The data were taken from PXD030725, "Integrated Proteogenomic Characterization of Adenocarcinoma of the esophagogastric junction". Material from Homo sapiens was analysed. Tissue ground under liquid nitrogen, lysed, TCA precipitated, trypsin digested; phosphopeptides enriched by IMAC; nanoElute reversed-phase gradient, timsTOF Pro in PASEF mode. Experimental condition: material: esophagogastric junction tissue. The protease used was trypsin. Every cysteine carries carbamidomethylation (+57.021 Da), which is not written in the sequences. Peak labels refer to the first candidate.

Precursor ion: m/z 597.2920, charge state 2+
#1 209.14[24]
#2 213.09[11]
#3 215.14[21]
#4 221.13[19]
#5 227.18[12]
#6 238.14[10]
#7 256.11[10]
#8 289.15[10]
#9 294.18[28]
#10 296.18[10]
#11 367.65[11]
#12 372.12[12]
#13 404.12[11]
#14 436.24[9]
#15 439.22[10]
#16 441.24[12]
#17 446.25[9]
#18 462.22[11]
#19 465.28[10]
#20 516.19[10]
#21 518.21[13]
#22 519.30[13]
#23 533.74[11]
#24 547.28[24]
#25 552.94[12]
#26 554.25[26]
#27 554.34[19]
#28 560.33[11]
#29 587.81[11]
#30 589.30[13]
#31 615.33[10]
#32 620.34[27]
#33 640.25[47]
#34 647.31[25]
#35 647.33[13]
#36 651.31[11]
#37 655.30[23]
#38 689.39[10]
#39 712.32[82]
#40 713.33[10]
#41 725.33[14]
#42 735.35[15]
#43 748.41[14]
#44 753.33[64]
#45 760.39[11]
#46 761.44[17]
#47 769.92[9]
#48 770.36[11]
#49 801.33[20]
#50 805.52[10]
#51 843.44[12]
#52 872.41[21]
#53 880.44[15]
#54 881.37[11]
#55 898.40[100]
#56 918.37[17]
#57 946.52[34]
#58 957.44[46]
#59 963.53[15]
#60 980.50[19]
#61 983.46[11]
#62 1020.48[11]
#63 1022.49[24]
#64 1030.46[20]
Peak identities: y2 at 294.18, y8 at 957.44, b6 at 640.25, b7 at 753.33, a2 at 209.14, a7 at 725.33
Candidate: HVDGCAIFFK (90%)
PTMs: only the fixed ones | Elemental formula: C55H80N14O14S | Calculated mass: 1192.5699 Da | Share of listed intensity explained: 18% | Bonds covered: 4 of 9 | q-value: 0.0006 | Neutral mass: 1192.569 Da